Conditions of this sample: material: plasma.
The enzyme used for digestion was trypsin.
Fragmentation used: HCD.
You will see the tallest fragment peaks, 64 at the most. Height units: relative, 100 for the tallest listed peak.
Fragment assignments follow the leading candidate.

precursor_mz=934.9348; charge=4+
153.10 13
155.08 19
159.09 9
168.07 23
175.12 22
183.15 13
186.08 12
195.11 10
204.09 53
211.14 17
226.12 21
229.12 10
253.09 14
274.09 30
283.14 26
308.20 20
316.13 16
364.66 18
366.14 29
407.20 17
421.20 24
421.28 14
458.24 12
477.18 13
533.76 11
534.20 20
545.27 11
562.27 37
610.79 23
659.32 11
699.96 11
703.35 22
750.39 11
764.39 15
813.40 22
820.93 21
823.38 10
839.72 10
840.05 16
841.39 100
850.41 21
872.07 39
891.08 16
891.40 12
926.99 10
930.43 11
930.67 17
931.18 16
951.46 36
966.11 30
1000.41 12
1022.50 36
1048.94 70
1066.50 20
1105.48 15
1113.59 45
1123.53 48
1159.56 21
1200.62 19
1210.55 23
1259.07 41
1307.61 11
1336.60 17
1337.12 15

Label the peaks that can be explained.
mz,ion
175.12,y_1 +R
703.35,y_7
850.41,y_8 +F
951.46,y_9 +T
1022.50,y_10 +A
1159.56,y_11 +H
1000.41,y_18^2
1048.94,y_19^2 +P
1105.48,y_20^2 +L
1210.55,y_22^2 +PL
1259.07,y_23^2 +P
839.72,y_23^3
1307.61,y_24^2 +P
872.07,y_24^3
891.08,y_25^3 +G
966.11,y_27^3 +PQ
253.09,b_2 +DH
477.18,b_4 +SH
534.20,b_5 +G
316.13,b_6^2 +P
364.66,b_7^2 +P
841.39,b_8 +L
421.20,b_8^2
1066.50,b_10 +PQ
533.76,b_10^2
1123.53,b_11 +G
562.27,b_11^2
610.79,b_12^2 +P
659.32,b_13^2 +P
764.39,b_15^2 +PL
820.93,b_16^2 +L
823.38,b_8-H2O
813.40,a_8
930.43,precursor-H2O^4
930.67,precursor-NH3^4
155.08,int(GP)
183.15,int(PL-CO)
195.11,int(PP)
211.14,int(PL)
226.12,int(PQ)
283.14,int(PQG)
308.20,int(PPL)
421.28,int(PPLL)
840.05,y_23^3 isotope

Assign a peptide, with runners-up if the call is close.
1) DHSHGPPLPQGPPPLLPMSC(+57.02)SSC(+57.02)QHATFGTNGAQR (99%)

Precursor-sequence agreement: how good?
The deviation from the calculated m/z of 934.9346 is +0.2 ppm.